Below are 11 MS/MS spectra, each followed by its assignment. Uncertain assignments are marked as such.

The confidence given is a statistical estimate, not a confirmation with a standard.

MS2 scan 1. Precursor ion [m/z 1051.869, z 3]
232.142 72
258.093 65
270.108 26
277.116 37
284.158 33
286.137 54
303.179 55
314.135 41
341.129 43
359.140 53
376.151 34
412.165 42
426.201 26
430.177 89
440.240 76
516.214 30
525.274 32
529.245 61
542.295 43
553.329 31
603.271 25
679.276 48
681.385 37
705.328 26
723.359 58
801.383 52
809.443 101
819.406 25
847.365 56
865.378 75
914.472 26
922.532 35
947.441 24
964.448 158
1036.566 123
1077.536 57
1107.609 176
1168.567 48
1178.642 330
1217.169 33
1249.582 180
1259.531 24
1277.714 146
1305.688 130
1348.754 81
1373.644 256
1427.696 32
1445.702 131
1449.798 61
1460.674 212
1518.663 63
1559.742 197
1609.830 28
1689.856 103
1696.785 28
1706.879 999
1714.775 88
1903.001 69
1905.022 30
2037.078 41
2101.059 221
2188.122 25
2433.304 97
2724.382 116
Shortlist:
  YPDTAMSVVIGDPVPC[+57.0215]TAVAANIQQLHAGR selected as M+2 (0.90)
Intensity explained: 64%
Cleavages seen: 21 of 29
Measured neutral mass: 3152.585 Da (M+2 peak)
What each peak is: 232.142 y2; 303.179 y3; 440.240 y4; 553.329 y5; 681.385 y6; 809.443 y7; 922.532 y8; 1036.566 y9; 1107.609 y10; 1178.642 y11; 1277.714 y12; 1348.754 y13; 1449.798 y14; 1609.830 y15; 1706.879 y16; 1903.001 y18; 2188.122 y21; 376.151 b3; 679.276 b6; 865.378 b8; 964.448 b9; 1077.536 b10; 1249.582 b12; 1445.702 b14; 1689.856 y16-17; 847.365 b8-18; 1427.696 b14-18; 258.093 internal PC[+57.0215]; 270.108 internal GDP; 314.135 internal PDT; 341.129 internal PC[+57.0215]T-18; 359.140 internal PC[+57.0215]T; 430.177 internal PC[+57.0215]TA; 516.214 internal PDTAM; 529.245 internal PC[+57.0215]TAV

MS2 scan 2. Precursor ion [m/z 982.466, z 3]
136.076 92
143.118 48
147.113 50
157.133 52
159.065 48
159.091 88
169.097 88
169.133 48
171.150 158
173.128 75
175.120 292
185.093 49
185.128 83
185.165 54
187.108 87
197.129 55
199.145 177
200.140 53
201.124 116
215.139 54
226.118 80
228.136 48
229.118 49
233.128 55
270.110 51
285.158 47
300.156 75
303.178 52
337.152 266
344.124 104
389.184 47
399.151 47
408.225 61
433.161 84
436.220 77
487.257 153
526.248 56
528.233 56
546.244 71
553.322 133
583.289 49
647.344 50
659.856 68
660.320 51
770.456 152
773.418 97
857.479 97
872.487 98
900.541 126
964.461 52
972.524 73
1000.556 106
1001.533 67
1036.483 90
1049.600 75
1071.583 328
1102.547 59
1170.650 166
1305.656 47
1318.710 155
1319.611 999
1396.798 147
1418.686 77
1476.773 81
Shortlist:
  VVVSPMDMYSADGDGTPGDFHLVHLGAR selected as M+2 (0.90)
Intensity explained: 19%
Cleavages seen: 7 of 27
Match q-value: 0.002
Protein match: NADPH dehydrogenase (namA2, A0ABY3YX82)
Organism: Streptomyces rimosus
Measured neutral mass: 2944.376 Da (M+2 peak)
What each peak is: 175.120 y1; 303.178 y3; 553.322 y5; 1049.600 y9; 1318.710 y12; 659.856 y12^2+; 1476.773 y14; 199.145 b2; 171.150 a2; 136.076 immonium Y

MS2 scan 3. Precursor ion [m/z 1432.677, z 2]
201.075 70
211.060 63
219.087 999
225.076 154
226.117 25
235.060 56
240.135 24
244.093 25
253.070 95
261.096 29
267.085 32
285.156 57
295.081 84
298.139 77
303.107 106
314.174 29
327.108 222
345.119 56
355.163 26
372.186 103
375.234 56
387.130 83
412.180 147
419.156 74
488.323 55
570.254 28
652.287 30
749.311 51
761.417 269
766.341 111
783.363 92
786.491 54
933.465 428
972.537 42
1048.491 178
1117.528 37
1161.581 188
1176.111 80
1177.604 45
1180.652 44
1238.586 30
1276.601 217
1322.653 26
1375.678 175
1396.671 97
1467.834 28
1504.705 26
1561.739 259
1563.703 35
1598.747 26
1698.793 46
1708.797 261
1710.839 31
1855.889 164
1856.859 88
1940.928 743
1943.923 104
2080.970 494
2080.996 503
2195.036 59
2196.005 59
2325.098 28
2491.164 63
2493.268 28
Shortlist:
  ANVSPAENPQFFGEVDIDGDSGELTVR selected as M+1 (0.99)
Intensity explained: 45%
Cleavages seen: 17 of 26
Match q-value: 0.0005
Protein match: Alkaline phosphatase D (phoD2, A0ABY3ZCH2)
Organism: Streptomyces rimosus
Measured neutral mass: 2863.339 Da (M+1 peak)
What each peak is: 375.234 y3; 488.323 y4; 761.417 y7; 933.465 y9; 1048.491 y10; 1161.581 y11; 1276.601 y12; 1375.678 y13; 1504.705 y14; 1561.739 y15; 1708.797 y16; 1855.889 y17; 2080.970 y19; 2195.036 y20; 1396.671 y26^2+; 285.156 b3; 372.186 b4; 783.363 b8; 355.163 b4-17; 652.287 b7-17; 766.341 b8-17; 226.117 internal PQ; 244.093 internal EN; 298.139 internal PAE; 412.180 internal PAEN

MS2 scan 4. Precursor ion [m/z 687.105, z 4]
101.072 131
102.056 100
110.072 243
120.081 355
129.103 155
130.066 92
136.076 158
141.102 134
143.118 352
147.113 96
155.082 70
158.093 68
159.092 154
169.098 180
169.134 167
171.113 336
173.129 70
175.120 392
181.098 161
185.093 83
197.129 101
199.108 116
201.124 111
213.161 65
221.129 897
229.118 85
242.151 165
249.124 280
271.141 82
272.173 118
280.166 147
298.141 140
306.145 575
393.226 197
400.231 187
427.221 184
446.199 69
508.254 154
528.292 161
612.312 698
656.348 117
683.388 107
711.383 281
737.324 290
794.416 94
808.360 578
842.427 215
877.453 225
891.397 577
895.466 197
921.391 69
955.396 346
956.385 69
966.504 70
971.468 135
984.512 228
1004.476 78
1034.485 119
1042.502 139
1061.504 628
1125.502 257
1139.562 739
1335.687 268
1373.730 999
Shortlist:
  RAESPAVTTAPTVEPVPAEWQQGPAR (0.99)
Intensity explained: 33%
Cleavages seen: 13 of 25
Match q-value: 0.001
Protein match: Linear gramicidin synthase subunit B (lgrB1, A0ABY3YSQ8)
Organism: Streptomyces rimosus
Measured neutral mass: 2744.391 Da
What each peak is: 175.120 y1; 400.231 y4; 528.292 y5; 656.348 y6; 842.427 y7; 971.468 y8; 1042.502 y9; 1139.562 y10; 1335.687 y12; 271.141 b5^2+; 612.312 b6; 711.383 b7; 984.512 b10; 158.093 y1-17; 794.416 b8-18; 895.466 b9-18; 966.504 b10-18; 683.388 a7; 298.141 internal PAE; 427.221 internal PTVE; 101.072 immonium Q; 102.056 immonium E; 159.092 immonium W

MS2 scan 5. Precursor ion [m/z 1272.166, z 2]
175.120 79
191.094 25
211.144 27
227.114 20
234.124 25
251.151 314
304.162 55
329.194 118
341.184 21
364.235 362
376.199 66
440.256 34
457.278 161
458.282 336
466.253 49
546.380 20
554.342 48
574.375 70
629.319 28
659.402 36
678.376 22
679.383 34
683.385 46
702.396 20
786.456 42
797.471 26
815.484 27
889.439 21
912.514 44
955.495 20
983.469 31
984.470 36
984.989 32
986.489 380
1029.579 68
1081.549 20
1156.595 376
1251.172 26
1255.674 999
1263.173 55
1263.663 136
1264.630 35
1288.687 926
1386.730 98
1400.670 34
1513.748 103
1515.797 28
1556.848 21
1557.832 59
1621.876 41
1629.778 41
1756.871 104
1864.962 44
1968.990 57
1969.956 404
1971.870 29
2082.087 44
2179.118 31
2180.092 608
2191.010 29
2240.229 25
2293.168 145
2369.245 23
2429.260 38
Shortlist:
  LHLPIPDKDLEDGLPPYYHPGR selected as M+1 (0.99)
Intensity explained: 35%
Cleavages seen: 14 of 21
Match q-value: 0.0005
Protein match: Pyruvate dehydrogenase E1 component (aceE1, A0ABY3Z6V9)
Organism: Streptomyces rimosus
Measured neutral mass: 2542.317 Da (M+1 peak)
What each peak is: 175.120 y1; 329.194 y3; 466.253 y4; 629.319 y5; 889.439 y7; 986.489 y8; 1156.595 y10; 1400.670 y12; 1513.748 y13; 1756.871 y15; 984.989 y17^2+; 2179.118 y19; 2429.260 y21; 251.151 b2; 364.235 b3; 574.375 b5; 786.456 b7; 1029.579 b9; 1386.730 b12; 1556.848 b14; 1081.549 y19-17^2+; 2293.168 b20-18; 546.380 a5; 341.184 internal PDK

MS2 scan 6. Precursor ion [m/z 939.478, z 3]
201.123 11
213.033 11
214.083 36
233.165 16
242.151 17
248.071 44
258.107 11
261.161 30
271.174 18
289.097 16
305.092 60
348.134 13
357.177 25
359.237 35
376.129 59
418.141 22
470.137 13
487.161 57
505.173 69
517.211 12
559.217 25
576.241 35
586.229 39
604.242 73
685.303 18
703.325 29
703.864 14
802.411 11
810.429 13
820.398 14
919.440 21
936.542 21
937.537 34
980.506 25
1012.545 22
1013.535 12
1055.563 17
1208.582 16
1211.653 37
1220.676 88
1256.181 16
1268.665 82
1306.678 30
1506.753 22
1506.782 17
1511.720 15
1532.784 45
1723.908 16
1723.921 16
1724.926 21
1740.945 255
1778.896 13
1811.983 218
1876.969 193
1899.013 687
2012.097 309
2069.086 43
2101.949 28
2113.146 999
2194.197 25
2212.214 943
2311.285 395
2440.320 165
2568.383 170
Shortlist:
  SC[+57.0215]GAEVVTISAPFTGAVRPEQVAEALR selected as M+1 (0.90)
Intensity explained: 84%
Cleavages seen: 12 of 26
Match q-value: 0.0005
Protein match: Soluble hydrogenase 42 kDa subunit (SRIMR7_19485, A0ABY3Z7C0)
Organism: Streptomyces rimosus
Measured neutral mass: 2815.412 Da (M+1 peak)
What each peak is: 359.237 y3; 1012.545 y9; 1740.945 y16; 1811.983 y17; 1899.013 y18; 2012.097 y19; 2113.146 y20; 2212.214 y21; 2311.285 y22; 2440.320 y23; 1220.676 y23^2+; 1256.181 y24^2+; 2568.383 y25; 248.071 b2; 305.092 b3; 376.129 b4; 505.173 b5; 604.242 b6; 271.174 y2-17; 1723.908 y16-17; 2194.197 y21-18; 1211.653 y23-18^2+; 487.161 b5-18; 586.229 b6-18; 685.303 b7-18; 348.134 a4; 201.123 internal VT; 258.107 internal EQ; 289.097 internal C[+57.0215]GA; 357.177 internal EQV; 418.141 internal C[+57.0215]GAE

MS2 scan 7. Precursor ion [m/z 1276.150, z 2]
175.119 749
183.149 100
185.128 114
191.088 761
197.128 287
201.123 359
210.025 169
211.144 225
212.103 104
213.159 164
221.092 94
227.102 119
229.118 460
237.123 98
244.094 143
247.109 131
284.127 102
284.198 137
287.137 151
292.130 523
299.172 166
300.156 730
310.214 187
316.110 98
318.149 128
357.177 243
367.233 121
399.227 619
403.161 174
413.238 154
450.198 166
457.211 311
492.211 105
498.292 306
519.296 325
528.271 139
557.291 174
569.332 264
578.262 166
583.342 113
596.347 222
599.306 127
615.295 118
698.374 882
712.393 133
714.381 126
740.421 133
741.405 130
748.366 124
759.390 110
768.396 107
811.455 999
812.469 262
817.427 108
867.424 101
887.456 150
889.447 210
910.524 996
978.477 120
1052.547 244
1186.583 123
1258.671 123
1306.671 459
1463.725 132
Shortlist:
  DLAVVAELVMDELTPLVSAQYGAF (0.90)
Intensity explained: 48%
Cleavages seen: 11 of 23
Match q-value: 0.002
Protein match: histidine kinase (barA1, A0ABY3YRU7)
Organism: Streptomyces rimosus
Measured neutral mass: 2550.285 Da
What each peak is: 237.123 y2; 457.211 y4; 1052.547 y10; 229.118 b2; 300.156 b3; 399.227 b4; 498.292 b5; 569.332 b6; 698.374 b7; 811.455 b8; 910.524 b9; 201.123 a2; 284.198 internal LAV; 287.137 internal SAQ; 292.130 internal YGA; 310.214 internal PLV; 413.238 internal VAEL; 450.198 internal SAQY

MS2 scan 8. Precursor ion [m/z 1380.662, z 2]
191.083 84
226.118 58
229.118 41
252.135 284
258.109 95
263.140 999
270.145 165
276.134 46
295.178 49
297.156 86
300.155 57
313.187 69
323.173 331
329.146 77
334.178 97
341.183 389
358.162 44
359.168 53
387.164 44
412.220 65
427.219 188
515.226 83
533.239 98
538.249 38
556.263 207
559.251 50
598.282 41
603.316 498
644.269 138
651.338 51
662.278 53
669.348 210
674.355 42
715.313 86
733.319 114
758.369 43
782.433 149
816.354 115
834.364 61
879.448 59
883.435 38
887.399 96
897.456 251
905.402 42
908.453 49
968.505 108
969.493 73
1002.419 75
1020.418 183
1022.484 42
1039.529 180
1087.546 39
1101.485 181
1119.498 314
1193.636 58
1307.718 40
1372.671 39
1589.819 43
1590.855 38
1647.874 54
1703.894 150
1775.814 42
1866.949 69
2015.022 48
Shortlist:
  EAGFQEATADVPTLDELIDAAPATAPF (0.90)
Intensity explained: 64%
Cleavages seen: 11 of 26
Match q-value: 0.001
Protein match: Long-chain-fatty-acid--CoA ligase (lcfB1, A0ABY3YSN3)
Organism: Streptomyces rimosus
Measured neutral mass: 2759.309 Da
What each peak is: 263.140 y2; 334.178 y3; 603.316 y6; 674.355 y7; 258.109 b3; 533.239 b5; 662.278 b6; 733.319 b7; 834.364 b8; 905.402 b9; 1119.498 b11; 387.164 b4-18; 515.226 b5-18; 644.269 b6-18; 715.313 b7-18; 816.354 b8-18; 887.399 b9-18; 1002.419 b10-18; 1101.485 b11-18; 229.118 internal LD; 252.135 internal PAT-18; 270.145 internal PAT; 276.134 internal FQ; 300.155 internal IDA; 329.146 internal QEA; 341.183 internal APAT; 358.162 internal LDE; 427.219 internal PTLD; 556.263 internal PTLDE; 669.348 internal PTLDEL

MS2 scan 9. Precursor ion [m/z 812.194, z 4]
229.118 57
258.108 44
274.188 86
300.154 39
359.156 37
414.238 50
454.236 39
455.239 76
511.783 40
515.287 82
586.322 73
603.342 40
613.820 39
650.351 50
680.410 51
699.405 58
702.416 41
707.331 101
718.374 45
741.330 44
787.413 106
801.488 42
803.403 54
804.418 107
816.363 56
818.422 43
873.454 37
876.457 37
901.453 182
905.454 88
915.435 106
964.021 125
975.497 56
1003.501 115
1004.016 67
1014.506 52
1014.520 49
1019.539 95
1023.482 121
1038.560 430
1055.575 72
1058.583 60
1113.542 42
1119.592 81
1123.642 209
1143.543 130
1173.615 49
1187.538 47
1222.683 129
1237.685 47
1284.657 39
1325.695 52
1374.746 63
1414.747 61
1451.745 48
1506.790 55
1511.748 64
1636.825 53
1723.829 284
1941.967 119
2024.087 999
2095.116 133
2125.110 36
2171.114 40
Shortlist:
  KQGPGLVTAADIAPPAGVEVHNPDLVLATLN[-17.0265]GK (0.30)
  something else (0.70)
Measured neutral mass: 3244.747 Da
What each peak is: 414.238 y4; 515.287 y5; 586.322 y6; 699.405 y7; 1123.642 y11; 1237.685 y12; 1374.746 y13; 964.021 y19^2+; 2024.087 y20; 2095.116 y21; 680.410 b7; 1038.560 b11; 1222.683 b13; 229.118 internal DI; 258.108 internal AAD; 300.154 internal ADI; 359.156 internal TAAD

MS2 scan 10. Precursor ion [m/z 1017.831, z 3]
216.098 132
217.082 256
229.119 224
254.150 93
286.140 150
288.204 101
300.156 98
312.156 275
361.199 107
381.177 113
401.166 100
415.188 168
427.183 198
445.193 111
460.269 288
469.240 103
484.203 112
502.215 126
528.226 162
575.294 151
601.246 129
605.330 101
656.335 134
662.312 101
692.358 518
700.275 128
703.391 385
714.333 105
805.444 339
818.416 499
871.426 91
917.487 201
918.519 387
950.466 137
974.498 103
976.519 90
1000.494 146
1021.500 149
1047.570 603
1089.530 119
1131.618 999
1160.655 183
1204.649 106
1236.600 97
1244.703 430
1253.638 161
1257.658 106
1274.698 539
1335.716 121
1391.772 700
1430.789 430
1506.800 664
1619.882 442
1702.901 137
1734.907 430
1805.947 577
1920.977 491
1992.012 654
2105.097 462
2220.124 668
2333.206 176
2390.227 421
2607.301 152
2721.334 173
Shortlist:
  ESLDTDGLDLADADLDFLLTVDKDVWR selected as M+1 (0.99)
Intensity explained: 63%
Cleavages seen: 22 of 26
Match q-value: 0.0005
Protein match: Phosphoenolpyruvate carboxykinase [GTP] (pckG, A0ABY3YZD8)
Organism: Streptomyces rimosus
Measured neutral mass: 3050.471 Da (M+1 peak)
What each peak is: 361.199 y2; 460.269 y3; 575.294 y4; 703.391 y5; 818.416 y6; 917.487 y7; 1131.618 y9; 1244.703 y10; 1391.772 y11; 1506.800 y12; 1619.882 y13; 1734.907 y14; 1805.947 y15; 1920.977 y16; 1992.012 y17; 2105.097 y18; 2220.124 y19; 2333.206 y20; 2390.227 y21; 2721.334 y24; 217.082 b2; 445.193 b4; 312.156 b3-18; 427.183 b4-18; 528.226 b5-18; 700.275 b7-18; 229.119 internal LD; 286.140 internal DGL; 300.156 internal DLA; 401.166 internal DGLD

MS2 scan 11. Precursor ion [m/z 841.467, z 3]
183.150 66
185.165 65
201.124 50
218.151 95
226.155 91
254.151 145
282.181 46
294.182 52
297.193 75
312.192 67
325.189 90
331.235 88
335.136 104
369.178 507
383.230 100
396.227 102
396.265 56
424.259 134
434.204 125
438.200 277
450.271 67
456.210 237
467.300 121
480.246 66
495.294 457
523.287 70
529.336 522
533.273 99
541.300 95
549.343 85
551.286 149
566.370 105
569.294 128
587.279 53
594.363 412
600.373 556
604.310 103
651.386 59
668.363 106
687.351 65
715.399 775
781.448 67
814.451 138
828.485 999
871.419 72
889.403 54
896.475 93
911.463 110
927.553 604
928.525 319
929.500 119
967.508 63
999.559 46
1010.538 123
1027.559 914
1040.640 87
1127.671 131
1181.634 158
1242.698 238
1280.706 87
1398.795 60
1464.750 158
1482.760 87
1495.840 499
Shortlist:
  VGGPIAVGYNVPGVDSLVLDAPTLAK (0.99)
Intensity explained: 79%
Cleavages seen: 18 of 25
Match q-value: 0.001
Protein match: Phosphate-binding protein (pstS1, A0ABY3Z5U7)
Organism: Streptomyces rimosus
Measured neutral mass: 2521.379 Da
What each peak is: 218.151 y2; 331.235 y3; 529.336 y5; 600.373 y6; 715.399 y7; 828.485 y8; 927.553 y9; 1040.640 y10; 1127.671 y11; 1242.698 y12; 1398.795 y14; 1495.840 y15; 424.259 b5; 495.294 b6; 594.363 b7; 651.386 b8; 814.451 b9; 1027.559 b11; 1181.634 b13; 1280.706 b14; 1482.760 b16; 201.124 y2-17; 911.463 b10-17; 1010.538 b11-17; 1464.750 b16-18; 467.300 a6; 566.370 a7; 999.559 a11; 254.151 internal VPG; 282.181 internal PIA; 294.182 internal PTL-18; 312.192 internal PTL; 325.189 internal GGPI; 335.136 internal GYN; 369.178 internal PGVD; 383.230 internal APTL; 434.204 internal VGYN; 456.210 internal PGVDS; 569.294 internal PGVDSL

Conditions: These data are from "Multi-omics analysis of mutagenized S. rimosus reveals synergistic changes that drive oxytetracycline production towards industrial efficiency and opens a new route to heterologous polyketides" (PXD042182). The origin of the sample is Streptomyces rimosus subsp. rimosus. The proteins underwent trypsin digestion. The mass spectrometer was Q Exactive HF. Fragments with a clear isotope pattern were recalculated as singly charged ions.